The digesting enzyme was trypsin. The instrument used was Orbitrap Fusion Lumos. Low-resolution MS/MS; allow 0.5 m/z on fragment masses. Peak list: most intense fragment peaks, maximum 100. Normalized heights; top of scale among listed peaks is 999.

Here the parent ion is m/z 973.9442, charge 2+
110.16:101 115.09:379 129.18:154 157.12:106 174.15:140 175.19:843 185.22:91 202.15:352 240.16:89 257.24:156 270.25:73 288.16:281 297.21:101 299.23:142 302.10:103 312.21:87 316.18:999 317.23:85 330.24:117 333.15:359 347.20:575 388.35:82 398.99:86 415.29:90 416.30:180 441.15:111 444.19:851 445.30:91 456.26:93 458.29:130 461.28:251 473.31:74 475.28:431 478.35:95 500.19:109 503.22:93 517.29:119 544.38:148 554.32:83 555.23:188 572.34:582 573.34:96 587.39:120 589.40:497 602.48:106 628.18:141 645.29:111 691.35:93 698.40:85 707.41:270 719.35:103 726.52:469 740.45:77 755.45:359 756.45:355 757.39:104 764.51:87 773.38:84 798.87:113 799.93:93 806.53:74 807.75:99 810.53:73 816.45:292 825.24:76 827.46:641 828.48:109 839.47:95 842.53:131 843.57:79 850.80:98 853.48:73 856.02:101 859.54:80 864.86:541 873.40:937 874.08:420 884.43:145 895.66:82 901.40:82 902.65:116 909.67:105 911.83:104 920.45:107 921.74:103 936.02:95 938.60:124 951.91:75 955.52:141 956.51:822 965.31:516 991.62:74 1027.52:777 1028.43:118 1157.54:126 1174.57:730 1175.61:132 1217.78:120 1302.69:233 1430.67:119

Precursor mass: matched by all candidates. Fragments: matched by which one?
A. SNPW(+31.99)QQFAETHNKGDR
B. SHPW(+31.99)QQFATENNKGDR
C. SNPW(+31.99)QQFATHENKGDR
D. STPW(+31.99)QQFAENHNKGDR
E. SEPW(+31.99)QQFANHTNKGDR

SNPW(+31.99)QQFAETHNKGDR, listed as A. Matched b and y fragment ions: 22 for A, 5 for B, 20 for C, 5 for D and 5 for E.

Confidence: probable
Interpreted peaks:
| m/z | ion |
|---|---|
| 873.40 | y14++ |
| 175.19 | y1 |
| 956.51 | y8 |
| 1027.52 | y9 |
| 1174.57 | y10 |
| 827.46 | y7 |
| 572.34 | y5-NH3 |
| 347.20 | y3 |
| 965.31 | precursor-H2O++ |
| 589.40 | y5 |
| 726.52 | y6 |
| 475.28 | y4 |
| 755.45 | b6-H2O |
| 202.15 | b2 |
| 1302.69 | y11 |
| 299.23 | b3 |
| 628.18 | b5-NH3 |
| 174.15 | a2 |
| 1175.61 | y10 13C |
| 458.29 | y4-NH3 |
| 1157.54 | y10-NH3 |
| 517.29 | b4 |
| 1430.67 | y12 |
| 1028.43 | y9 13C |
| 330.24 | y3-NH3 |
| 645.29 | b5 |
| 500.19 | b4-NH3 |
| 828.48 | y7 13C |
| 920.45 | b7 |
| 157.12 | y1-H2O |
| 110.16 | H immonium |
| 573.34 | y5-NH3 13C |
| 773.38 | b6 |
| 825.24 | y13++ |
| 991.62 | b8 |
| 810.53 | y7-NH3 |